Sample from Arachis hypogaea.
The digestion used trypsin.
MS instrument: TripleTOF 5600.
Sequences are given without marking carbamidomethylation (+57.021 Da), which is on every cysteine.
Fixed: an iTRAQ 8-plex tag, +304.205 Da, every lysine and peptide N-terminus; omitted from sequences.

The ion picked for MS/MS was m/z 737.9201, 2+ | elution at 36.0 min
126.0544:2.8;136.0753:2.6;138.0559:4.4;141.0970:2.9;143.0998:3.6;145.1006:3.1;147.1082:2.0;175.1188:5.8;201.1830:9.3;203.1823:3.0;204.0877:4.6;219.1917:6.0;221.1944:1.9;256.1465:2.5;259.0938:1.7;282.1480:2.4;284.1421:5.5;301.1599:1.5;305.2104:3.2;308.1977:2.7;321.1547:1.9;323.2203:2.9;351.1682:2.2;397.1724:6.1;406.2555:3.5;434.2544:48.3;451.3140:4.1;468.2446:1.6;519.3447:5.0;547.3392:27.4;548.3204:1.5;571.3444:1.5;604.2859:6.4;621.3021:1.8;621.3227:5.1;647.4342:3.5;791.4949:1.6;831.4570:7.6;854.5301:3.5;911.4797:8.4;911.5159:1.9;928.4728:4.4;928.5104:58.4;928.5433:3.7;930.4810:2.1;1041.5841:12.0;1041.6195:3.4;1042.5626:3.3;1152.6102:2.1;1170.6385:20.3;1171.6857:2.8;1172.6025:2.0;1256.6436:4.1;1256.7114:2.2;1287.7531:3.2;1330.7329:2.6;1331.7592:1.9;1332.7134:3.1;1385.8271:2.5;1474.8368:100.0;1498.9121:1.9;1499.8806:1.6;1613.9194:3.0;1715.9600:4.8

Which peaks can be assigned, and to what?
175.1188  y1
621.3227  y4
831.4570  y6
928.5104  y7
1041.5841  y8
434.2544  b1
547.3392  b2
854.5301  b5
321.1547  y2-NH3
604.2859  y4-NH3
911.4797  y7-NH3
406.2555  a1
519.3447  a2
1474.8368  precursor
256.1465  internal PW-CO
284.1421  internal PW
308.1977  internal IPP
136.0753  Imm-Y
305.2104  tag ion

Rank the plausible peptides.
  EIPPLPWYR: near certain, 99%

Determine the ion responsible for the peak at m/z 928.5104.
m/z 928.5104 is due to y7, that is, the last 7 residues (PPLPWYR), charge 1+.

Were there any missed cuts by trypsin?
Missed sites: 0.

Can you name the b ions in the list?
b1, b2 and b5.

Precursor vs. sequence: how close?
With a calculated m/z of 737.9216, the error comes to -2.1 ppm.